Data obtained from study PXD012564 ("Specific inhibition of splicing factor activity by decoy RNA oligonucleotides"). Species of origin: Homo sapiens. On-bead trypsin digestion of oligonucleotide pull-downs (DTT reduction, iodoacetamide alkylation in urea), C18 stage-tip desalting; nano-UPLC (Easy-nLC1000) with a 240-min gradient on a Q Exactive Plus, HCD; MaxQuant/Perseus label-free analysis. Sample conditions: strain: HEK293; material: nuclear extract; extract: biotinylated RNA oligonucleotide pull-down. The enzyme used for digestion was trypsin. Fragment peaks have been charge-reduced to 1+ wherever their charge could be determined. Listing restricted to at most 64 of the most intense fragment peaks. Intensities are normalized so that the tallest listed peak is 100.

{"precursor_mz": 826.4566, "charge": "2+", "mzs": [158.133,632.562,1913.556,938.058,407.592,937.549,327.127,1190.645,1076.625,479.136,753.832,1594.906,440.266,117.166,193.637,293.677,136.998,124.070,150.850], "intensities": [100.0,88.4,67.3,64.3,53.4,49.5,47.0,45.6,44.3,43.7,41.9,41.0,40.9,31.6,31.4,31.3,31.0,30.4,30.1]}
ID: GKHELQVLAVDRMR
Confidence: 60%
Neutral mass: 1650.899 Da
What each peak is: 1190.65: b11, 1594.91: y13